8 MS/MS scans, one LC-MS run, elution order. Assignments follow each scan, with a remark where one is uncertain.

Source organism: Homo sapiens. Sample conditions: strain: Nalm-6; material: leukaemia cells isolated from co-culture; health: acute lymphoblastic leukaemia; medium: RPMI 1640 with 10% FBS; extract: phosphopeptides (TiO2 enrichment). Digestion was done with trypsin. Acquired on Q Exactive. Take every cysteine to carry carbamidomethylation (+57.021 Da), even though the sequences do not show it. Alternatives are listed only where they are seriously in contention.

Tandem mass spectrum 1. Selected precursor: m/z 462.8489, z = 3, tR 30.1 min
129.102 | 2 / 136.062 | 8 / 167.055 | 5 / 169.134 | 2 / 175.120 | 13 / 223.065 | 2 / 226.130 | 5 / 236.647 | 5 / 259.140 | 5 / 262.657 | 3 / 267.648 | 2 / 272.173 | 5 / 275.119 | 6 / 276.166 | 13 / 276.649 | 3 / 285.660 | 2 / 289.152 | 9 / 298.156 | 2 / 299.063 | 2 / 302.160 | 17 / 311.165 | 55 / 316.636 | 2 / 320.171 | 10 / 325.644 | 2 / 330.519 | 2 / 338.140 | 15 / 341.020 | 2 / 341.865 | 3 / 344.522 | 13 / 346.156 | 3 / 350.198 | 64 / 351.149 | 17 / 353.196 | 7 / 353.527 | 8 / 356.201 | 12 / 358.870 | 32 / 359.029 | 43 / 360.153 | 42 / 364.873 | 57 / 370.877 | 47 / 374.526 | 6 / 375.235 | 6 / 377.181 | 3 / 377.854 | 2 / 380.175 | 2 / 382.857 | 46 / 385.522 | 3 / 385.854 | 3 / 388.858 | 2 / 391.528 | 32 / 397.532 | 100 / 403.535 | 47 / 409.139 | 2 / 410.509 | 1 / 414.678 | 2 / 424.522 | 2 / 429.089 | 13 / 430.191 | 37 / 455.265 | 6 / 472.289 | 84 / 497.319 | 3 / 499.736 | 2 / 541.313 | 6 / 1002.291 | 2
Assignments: 175.120: y1; 226.130: b2-H3PO4; 236.647: y4++; 259.140: y2-NH3; 275.119: b4-H3PO4++; 276.166: y2; 325.644: b5-H3PO4++; 375.235: y3; 409.139: b6-H3PO4++; 430.191: prec-H3PO4+++; 455.265: y4-NH3; 472.289: y4; 541.313: y5-H3PO4
Candidates, best first:
  S(ph)RS(ph)RTS(ph)PVTR, 0.70
  S(ph)RSRT(ph)S(ph)PVTR, 0.20
  SRS(ph)RT(ph)S(ph)PVTR, 0.05
The doubt is over which residue is modified.
Protein match: Serine/arginine repetitive matrix protein 2 (SRRM2, Q9UQ35) | Observed mass: 1385.525 Da

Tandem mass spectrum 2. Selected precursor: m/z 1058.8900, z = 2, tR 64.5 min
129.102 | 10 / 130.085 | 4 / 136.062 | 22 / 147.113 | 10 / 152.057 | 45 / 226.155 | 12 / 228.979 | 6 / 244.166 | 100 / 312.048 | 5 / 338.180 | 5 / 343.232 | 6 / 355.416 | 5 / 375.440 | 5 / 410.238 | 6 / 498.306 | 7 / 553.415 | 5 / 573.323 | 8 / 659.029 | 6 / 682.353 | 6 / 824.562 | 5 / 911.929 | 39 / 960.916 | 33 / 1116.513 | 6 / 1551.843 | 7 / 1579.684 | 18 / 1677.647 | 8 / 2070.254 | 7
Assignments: 129.102: y1-H2O; 130.085: y1-NH3; 147.113: y1; 226.155: y2-H2O; 244.166: y2; 343.232: y3; 410.238: b4-NH3; 498.306: b5; 573.323: y5; 682.353: b7-H3PO4
Candidates, best first:
  KNAIAS(ph)DS(ph)EADS(ph)DTEVPK, 0.75
Observed mass: 2115.765 Da

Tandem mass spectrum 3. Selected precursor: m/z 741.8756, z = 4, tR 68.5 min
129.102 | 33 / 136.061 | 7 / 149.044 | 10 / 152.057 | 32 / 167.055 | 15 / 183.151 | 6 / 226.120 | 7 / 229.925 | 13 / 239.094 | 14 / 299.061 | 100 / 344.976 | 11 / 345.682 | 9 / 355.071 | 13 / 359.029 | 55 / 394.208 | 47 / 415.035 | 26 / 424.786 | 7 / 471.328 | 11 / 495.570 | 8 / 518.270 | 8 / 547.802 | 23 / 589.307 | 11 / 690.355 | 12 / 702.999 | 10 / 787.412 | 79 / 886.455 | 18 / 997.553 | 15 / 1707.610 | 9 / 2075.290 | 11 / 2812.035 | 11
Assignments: 345.682: y6++; 394.208: y7++; 547.802: y10++; 690.355: y6; 787.412: y7; 886.455: b17-H3PO4++; 997.553: y9
Candidates, best first:
  VSKPSQLQAHTPASQQT(ph)PPLPPYASPR picked at isotope +1, 0.20
  VSKPSQLQAHT(ph)PASQQTPPLPPYASPR picked at isotope +1, 0.20
  VSKPS(ph)QLQAHTPASQQTPPLPPYASPR picked at isotope +1, 0.10
  VSKPSQLQAHTPAS(ph)QQTPPLPPYASPR picked at isotope +1, 0.05
The doubt is over which residue is modified.
Observed mass: 2963.473 Da (M+1 peak)

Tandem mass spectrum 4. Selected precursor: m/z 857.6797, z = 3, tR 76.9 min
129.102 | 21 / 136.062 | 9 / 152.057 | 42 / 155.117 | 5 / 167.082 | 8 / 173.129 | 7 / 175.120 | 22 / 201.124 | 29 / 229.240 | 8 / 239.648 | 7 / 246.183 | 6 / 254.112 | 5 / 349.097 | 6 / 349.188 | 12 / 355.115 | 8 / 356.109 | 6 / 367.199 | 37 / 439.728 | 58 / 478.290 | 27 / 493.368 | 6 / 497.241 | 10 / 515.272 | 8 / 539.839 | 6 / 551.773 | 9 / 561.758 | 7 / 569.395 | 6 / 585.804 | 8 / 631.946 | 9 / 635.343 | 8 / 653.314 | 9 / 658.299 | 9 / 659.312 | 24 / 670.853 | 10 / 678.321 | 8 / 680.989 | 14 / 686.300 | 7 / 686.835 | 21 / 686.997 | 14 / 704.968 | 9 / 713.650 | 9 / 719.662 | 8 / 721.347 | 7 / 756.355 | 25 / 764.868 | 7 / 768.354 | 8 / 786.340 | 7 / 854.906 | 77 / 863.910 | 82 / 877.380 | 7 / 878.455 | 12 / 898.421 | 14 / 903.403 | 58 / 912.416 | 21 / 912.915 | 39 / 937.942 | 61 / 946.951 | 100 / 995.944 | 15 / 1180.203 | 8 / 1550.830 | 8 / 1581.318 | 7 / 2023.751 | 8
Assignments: 173.129: a2; 175.120: y1; 201.124: b2; 239.648: y3++; 439.728: y7++; 478.290: y3; 497.241: y8++; 561.758: y9++; 678.321: y11-NH3++; 686.835: y11++; 721.347: y12-H3PO4++; 764.868: y13-H3PO4++; 863.910: y15-H3PO4++; 878.455: y7; 995.944: y17-H3PO4++
Candidates, best first:
  LSTT(ph)PS(ph)PTSS(ph)LHEDGVEDFRR, 0.70
  LST(ph)TPS(ph)PTSS(ph)LHEDGVEDFRR, 0.15
  LSTT(ph)PS(ph)PTS(ph)SLHEDGVEDFRR, 0.05
The doubt is over which residue is modified.
Protein match: TOX high mobility group box family member 4 (TOX4, O94842) | Observed mass: 2570.017 Da

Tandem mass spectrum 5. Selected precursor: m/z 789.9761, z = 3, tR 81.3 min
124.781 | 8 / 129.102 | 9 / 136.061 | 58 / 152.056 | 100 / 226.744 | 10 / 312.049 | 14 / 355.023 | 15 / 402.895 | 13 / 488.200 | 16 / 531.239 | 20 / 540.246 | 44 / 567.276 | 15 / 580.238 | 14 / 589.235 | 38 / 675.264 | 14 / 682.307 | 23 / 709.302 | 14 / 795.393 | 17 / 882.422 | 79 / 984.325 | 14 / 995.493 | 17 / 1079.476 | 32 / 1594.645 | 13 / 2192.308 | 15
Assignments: 129.102: y1-H2O; 567.276: y4; 682.307: y5; 709.302: b6; 795.393: y6; 882.422: y7; 995.493: y8
Candidates, best first:
  RTGS(ph)NIS(ph)GAS(ph)SDISLDEQYK, 0.25
  RTGS(ph)NIS(ph)GASS(ph)DISLDEQYK, 0.15
  RTGS(ph)NISGAS(ph)S(ph)DISLDEQYK, 0.15
  RT(ph)GSNIS(ph)GAS(ph)SDISLDEQYK, 0.10
The doubt is over which residue is modified.
Observed mass: 2366.906 Da

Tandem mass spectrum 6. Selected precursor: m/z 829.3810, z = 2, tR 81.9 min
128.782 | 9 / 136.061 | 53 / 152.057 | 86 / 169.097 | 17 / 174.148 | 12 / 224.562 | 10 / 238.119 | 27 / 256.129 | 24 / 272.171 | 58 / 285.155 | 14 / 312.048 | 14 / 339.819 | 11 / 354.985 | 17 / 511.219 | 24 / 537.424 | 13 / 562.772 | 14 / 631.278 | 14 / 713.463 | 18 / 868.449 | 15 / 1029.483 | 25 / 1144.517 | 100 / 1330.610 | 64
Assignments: 169.097: b2; 238.119: b3-H2O; 256.129: b3; 272.171: y2; 1029.483: y8; 1144.517: y9; 1330.610: y11
Candidates, best first:
  APSASVDSSLY(ph)NLPR picked at isotope +1, 0.65
Observed mass: 1656.747 Da (M+1 peak)

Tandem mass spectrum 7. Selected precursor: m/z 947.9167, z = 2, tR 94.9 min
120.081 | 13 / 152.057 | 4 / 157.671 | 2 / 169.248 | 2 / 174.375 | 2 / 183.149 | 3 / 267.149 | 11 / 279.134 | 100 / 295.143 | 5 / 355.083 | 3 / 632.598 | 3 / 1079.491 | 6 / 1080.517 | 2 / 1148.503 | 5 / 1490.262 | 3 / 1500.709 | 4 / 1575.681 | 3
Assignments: 120.081: immonium F; 267.149: a2; 279.134: y2; 295.143: b2; 1079.491: b10; 1148.503: b11-H3PO4
Candidates, best first:
  FFSSETTAAHS(ph)LVGTPY, 0.30
  FFSSETTAAHSLVGT(ph)PY, 0.15
  FFSS(ph)ETTAAHSLVGTPY, 0.10
  FFS(ph)SETTAAHSLVGTPY, 0.10
The doubt is over which residue is modified.
Observed mass: 1893.819 Da

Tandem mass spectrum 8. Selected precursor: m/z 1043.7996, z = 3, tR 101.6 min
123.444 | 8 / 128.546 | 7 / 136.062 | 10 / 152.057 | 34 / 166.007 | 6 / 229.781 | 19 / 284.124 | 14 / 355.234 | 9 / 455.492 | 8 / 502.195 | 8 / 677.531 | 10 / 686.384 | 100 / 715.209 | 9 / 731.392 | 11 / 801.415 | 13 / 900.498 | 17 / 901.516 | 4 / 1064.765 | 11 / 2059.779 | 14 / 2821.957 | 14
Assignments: 284.124: b3; 502.195: b5; 686.384: y6; 801.415: y7
Candidates, best first:
  DPAMSSVTLT(ph)PPTS(ph)PEEVQTVDPQSVQK picked at isotope +1, 0.15
  DPAMSSVTLTPPTS(ph)PEEVQT(ph)VDPQSVQK picked at isotope +1, 0.10
  DPAMSSVTLT(ph)PPTSPEEVQT(ph)VDPQSVQK picked at isotope +1, 0.05
  DPAMSS(ph)VTLTPPTS(ph)PEEVQTVDPQSVQK picked at isotope +1, 0.05
The doubt is over which residue is modified.
Observed mass: 3128.377 Da (M+1 peak)